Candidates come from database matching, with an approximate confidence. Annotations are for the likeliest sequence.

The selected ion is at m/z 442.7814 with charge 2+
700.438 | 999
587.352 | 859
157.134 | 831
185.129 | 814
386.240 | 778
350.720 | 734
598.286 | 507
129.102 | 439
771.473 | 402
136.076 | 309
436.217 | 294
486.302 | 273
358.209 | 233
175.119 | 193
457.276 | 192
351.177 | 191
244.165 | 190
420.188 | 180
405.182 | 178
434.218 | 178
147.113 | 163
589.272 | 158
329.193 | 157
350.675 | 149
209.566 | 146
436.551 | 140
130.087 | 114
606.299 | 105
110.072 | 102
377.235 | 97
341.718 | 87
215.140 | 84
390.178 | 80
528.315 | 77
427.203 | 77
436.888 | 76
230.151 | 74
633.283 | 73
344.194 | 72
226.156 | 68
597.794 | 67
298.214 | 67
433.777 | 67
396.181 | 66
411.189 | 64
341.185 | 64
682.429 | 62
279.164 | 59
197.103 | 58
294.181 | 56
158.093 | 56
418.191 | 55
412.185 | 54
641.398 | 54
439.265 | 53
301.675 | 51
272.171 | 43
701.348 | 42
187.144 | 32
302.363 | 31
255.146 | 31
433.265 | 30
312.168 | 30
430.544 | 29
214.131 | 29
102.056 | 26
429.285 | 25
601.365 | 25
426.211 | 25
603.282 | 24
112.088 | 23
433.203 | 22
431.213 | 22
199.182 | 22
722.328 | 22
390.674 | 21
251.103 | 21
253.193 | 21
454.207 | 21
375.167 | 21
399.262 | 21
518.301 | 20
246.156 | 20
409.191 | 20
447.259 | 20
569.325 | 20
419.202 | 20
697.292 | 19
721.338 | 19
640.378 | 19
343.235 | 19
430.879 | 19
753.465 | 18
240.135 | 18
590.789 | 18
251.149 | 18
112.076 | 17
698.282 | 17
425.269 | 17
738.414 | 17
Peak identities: 129.10 (y(1)-H2O) | 130.09 (y(1)-NH3) | 147.11 (y(1)) | 157.13 (a(2)) | 185.13 (b(2)) | 187.14 (int LT-CO) | 215.14 (int LT) | 226.16 (y(2)-H2O) | 230.15 (int TK) | 244.17 (y(2)) | 294.18 (y(5)++) | 298.21 (b(3)) | 341.19 (y(3)-NH3) | 341.72 (y(6)-H2O++) | 343.24 (int LTK) | 344.19 (int TKN) | 350.72 (y(6)++) | 358.21 (y(3)) | 377.24 (y(7)-H2O++) | 386.24 (y(7)++) | 399.26 (b(4)) | 433.78 (precursor-H2O++) | 457.28 (int LTKN) | 486.30 (y(4)) | 587.35 (y(5)) | 641.40 (b(6)) | 682.43 (y(6)-H2O) | 700.44 (y(6)) | 753.47 (y(7)-H2O) | 771.47 (y(7))
ID: IALTKNPK (confidence 0.50); else LALTKNPK (confidence 0.50)
I/L variants: identical fragment masses.
Measured neutral mass: 883.548 Da

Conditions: Sampled organism(s): Homo sapiens. Recorded for this sample: material: cultured breast cancer cells. Protein digestion was performed with trypsin. For these spectra the fragmentation method was HCD.